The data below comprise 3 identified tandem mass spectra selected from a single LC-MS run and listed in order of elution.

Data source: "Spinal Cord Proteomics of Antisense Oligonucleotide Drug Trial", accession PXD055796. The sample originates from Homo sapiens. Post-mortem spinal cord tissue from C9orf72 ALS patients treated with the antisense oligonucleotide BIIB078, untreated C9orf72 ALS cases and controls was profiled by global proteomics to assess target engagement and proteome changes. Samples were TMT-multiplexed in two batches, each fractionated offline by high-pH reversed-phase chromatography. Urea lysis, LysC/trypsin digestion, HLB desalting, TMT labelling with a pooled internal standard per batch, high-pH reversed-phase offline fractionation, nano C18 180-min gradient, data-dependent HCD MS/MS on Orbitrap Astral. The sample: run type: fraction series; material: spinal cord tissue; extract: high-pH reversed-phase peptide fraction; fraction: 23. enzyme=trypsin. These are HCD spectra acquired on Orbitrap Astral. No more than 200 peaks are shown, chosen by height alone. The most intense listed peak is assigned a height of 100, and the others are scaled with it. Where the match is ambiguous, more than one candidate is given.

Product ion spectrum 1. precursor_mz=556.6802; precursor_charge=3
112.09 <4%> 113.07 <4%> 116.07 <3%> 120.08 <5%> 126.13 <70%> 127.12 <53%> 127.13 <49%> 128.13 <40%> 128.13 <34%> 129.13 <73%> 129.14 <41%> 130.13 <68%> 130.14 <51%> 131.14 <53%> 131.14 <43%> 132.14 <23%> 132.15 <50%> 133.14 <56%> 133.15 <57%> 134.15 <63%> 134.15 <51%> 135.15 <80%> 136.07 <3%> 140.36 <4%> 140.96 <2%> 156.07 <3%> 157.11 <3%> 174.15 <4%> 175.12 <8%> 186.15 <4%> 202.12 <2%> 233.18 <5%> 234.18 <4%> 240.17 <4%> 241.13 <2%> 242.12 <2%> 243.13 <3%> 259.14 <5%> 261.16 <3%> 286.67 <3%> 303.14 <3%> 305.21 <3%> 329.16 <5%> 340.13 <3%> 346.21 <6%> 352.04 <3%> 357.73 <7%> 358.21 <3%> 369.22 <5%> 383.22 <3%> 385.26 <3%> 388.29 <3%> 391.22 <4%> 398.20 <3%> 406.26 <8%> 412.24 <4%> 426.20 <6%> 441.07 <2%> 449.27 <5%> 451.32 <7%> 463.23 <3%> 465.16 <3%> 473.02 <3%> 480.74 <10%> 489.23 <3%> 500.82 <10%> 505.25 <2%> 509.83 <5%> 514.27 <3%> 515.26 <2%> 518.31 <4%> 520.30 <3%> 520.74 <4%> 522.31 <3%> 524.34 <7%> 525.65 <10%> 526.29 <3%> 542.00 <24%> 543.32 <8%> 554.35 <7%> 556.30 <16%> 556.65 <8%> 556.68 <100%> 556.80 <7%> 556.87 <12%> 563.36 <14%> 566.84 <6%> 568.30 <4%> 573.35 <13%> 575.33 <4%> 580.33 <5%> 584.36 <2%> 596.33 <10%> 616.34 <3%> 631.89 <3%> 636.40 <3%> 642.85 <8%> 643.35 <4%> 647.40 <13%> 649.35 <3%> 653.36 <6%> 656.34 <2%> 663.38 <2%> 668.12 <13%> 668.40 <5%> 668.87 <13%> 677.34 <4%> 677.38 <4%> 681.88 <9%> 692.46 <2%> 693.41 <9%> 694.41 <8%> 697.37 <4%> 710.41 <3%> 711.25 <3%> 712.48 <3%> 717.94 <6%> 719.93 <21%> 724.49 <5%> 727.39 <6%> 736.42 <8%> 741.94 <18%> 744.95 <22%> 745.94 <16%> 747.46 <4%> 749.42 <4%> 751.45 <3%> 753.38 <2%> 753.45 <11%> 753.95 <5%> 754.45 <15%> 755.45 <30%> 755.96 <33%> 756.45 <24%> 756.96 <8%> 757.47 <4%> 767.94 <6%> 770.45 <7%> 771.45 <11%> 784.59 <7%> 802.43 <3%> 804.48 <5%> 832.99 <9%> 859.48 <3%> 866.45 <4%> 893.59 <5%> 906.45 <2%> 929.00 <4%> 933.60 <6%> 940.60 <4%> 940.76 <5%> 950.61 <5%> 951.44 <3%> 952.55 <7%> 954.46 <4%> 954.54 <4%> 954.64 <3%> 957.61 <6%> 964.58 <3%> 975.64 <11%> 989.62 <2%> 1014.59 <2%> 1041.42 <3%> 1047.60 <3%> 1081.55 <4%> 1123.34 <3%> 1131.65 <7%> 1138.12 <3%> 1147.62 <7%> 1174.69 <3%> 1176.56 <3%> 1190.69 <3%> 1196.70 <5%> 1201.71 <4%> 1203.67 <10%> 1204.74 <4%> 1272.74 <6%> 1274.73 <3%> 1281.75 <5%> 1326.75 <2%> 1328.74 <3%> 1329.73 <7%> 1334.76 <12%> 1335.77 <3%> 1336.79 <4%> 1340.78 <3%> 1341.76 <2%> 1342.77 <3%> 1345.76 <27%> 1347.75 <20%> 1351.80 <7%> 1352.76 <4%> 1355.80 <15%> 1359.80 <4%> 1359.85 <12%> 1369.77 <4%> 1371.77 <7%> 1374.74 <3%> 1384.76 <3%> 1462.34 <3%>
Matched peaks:
* 556.68 = p 3+
* 135.15 = reporter
* 129.13 = reporter
* 126.13 = reporter
* 130.13 = reporter
* 134.15 = reporter
* 133.15 = reporter
* 133.14 = reporter
* 127.12 = reporter
* 131.14 = reporter
* 134.15 = reporter
* 130.14 = reporter
* 132.15 = reporter
* 127.13 = reporter
* 131.14 = reporter
* 129.14 = reporter
* 128.13 = reporter
* 128.13 = reporter
* 132.14 = reporter
* 563.36 = b5 2+
* 647.40 = b7 2+
* 975.64 = y6
* 693.41 = b4
* 175.12 = y1
* 406.26 = b1
* 543.32 = y5
* 554.35 = b5-H2O 2+
* 957.61 = y6-H2O
* 580.33 = b3
* 259.14 = y2-NH3
* 112.09 = Imm-R-NH3
* 1204.74 = b6-H2O
* 747.46 = b9 2+
* 305.21 = tag ion
* 358.21 = y3-NH3
* 631.89 = y9 2+
* 526.29 = y5-NH3
* 157.11 = y1-H2O
Top candidate: [TMTpro]-TSSLK[TMTpro]PAVTR (0.90)
Bonds covered: 6 of 9
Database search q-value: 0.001
Protein match: Cotranscriptional regulator ARB2A (ARB2A, Q8WUF8)
Measured neutral mass: 1667.019 Da

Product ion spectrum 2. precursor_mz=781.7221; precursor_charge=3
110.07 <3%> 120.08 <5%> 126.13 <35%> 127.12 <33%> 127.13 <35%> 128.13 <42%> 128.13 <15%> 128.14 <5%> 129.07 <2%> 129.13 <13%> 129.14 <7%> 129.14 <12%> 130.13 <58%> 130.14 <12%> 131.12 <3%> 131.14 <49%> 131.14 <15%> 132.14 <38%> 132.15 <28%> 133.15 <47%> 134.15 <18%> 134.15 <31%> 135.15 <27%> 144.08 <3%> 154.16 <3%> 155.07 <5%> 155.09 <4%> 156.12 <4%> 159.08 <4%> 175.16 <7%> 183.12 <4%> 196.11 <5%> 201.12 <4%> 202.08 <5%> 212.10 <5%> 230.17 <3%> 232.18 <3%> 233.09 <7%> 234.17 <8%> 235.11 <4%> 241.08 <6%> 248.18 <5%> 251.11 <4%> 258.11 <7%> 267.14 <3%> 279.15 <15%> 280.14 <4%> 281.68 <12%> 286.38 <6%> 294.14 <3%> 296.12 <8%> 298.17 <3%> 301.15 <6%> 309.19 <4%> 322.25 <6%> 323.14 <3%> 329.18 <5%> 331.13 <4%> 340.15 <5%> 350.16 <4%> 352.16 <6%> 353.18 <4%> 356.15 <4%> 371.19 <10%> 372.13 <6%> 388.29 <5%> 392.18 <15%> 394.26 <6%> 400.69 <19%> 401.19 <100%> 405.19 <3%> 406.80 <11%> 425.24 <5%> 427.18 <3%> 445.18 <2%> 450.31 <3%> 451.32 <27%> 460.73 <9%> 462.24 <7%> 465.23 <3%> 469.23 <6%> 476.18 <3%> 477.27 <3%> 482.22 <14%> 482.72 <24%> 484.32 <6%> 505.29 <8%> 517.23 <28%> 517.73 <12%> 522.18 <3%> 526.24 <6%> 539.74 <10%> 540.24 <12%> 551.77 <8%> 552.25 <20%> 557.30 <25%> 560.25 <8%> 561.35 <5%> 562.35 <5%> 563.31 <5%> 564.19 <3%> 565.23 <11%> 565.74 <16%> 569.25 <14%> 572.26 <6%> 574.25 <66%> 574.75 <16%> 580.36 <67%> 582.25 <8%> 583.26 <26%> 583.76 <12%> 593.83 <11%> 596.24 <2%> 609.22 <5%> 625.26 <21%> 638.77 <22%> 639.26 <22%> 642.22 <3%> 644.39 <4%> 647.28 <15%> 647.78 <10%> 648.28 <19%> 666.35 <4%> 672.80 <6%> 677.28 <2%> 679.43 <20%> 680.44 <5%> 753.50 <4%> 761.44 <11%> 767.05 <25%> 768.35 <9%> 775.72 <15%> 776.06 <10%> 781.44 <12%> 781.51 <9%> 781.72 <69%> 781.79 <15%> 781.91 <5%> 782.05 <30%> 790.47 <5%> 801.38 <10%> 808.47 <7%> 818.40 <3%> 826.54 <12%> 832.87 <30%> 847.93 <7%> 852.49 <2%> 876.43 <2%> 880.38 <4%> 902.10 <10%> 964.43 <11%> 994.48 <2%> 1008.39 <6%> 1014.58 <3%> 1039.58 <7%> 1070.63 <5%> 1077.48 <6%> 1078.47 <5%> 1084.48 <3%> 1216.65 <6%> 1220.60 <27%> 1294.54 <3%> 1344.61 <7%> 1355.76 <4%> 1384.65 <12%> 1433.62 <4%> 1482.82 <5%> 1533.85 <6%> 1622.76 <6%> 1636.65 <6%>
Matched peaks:
* 401.19 = b4 2+
* 781.72 = p 3+
* 580.36 = y2
* 574.25 = b7-H2O 2+
* 130.13 = reporter
* 131.14 = reporter
* 133.15 = reporter
* 128.13 = reporter
* 132.14 = reporter
* 126.13 = reporter
* 127.13 = reporter
* 127.12 = reporter
* 134.15 = reporter
* 832.87 = b11 2+
* 782.05 = p 3+ iso1
* 132.15 = reporter
* 451.32 = y1
* 135.15 = reporter
* 583.26 = b7 2+
* 557.30 = b2
* 482.72 = b5 2+
* 639.26 = b8-NH3 2+
* 638.77 = b8-H2O 2+
* 679.43 = y3
* 134.15 = reporter
* 574.75 = b7-H2O 2+ iso1
* 131.14 = reporter
* 279.15 = b2 2+
* 775.72 = p-H2O 3+
* 392.18 = b4-H2O 2+
* 128.13 = reporter
* 129.13 = reporter
* 130.14 = reporter
* 281.68 = y2-H2O 2+
* 583.76 = b7 2+ iso1
* 129.14 = reporter
* 540.24 = b6 2+ iso1
* 964.43 = b5
* 776.06 = p-NH3 3+
* 539.74 = b6 2+
* 371.19 = int. ELQ
* 801.38 = b4
* 768.35 = b10 2+
* 808.47 = y4
* 129.14 = reporter
* 258.11 = int. QE
* 562.35 = y2-H2O
* 202.08 = int. NS
* 680.44 = y3 iso1
* 128.14 = reporter
* 790.47 = y4-H2O
* 353.18 = int. ELQ-H2O
* 522.18 = int. EDYN
* 1294.54 = b8
* 110.07 = Imm-H
Top candidate: [TMTpro]-DHEDYNSELQEVEK[TMTpro] (0.99)
Bonds covered: 10 of 13
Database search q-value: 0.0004
Protein match: Nesprin-1 (SYNE1, Q8NF91)
Measured neutral mass: 2342.144 Da

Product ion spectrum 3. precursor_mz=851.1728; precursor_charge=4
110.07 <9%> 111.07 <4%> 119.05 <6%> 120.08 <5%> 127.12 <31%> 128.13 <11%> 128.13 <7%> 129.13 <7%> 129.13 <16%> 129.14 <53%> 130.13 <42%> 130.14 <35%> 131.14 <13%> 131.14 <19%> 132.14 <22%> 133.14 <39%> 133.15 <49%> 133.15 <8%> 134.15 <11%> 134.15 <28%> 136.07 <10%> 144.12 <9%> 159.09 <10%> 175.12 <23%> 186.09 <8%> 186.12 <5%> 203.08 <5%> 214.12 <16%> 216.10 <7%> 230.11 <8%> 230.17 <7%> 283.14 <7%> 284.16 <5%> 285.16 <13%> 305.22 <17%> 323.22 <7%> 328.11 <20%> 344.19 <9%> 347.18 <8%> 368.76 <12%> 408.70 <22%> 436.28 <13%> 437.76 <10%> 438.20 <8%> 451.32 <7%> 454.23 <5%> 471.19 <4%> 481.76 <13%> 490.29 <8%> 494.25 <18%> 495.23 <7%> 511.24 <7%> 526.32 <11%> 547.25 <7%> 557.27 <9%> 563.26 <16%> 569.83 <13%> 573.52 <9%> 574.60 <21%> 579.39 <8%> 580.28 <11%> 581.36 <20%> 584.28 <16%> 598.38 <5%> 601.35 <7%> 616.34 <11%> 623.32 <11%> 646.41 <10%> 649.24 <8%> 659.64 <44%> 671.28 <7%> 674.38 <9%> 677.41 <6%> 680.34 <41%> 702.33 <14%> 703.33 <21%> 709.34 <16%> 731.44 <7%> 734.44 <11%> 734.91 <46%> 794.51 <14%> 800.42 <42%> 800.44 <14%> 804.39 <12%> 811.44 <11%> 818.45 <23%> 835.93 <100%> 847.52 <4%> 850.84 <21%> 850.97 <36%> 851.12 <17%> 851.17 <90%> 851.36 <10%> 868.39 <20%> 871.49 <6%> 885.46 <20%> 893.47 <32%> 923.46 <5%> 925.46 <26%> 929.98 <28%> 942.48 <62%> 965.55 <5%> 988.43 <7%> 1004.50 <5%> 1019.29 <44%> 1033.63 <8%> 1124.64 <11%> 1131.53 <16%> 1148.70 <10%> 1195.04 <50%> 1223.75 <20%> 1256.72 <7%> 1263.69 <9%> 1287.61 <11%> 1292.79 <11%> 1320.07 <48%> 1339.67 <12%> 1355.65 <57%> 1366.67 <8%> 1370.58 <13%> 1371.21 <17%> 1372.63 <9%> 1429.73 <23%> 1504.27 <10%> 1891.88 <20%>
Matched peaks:
* 835.93 = b10 2+
* 851.17 = p 4+
* 942.48 = b12 2+
* 1355.65 = y12-CH4SO
* 129.14 = reporter
* 133.15 = reporter
* 734.91 = b8 2+
* 130.13 = reporter
* 800.42 = b9 2+
* 133.14 = reporter
* 130.14 = reporter
* 127.12 = reporter
* 134.15 = reporter
* 175.12 = y1
* 132.14 = reporter
* 703.33 = y6-CH4SO
* 885.46 = b11 2+
* 868.39 = y7
* 131.14 = reporter
* 129.13 = reporter
* 131.14 = reporter
* 569.83 = b5 2+
* 285.16 = int. AVN
* 804.39 = y7-CH4SO
* 134.15 = reporter
* 526.32 = b4 2+
* 128.13 = reporter
* 136.07 = Imm-Y
* 1033.63 = b4-H2O
* 133.15 = reporter
* 129.13 = reporter
* 128.13 = reporter
* 1004.50 = y9-CH4SO
Top candidate: [TMTpro]-K[TMTpro]PGC[Carbamidomethyl]SSWGMAVNVYSTSITQETM[Oxidation]SR (0.90)
Bonds covered: 9 of 24
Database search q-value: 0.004
Protein match: Isoform 3 of Microtubule-associated protein RP/EB family member 2 (MAPRE2, Q15555-3)
Measured neutral mass: 3400.662 Da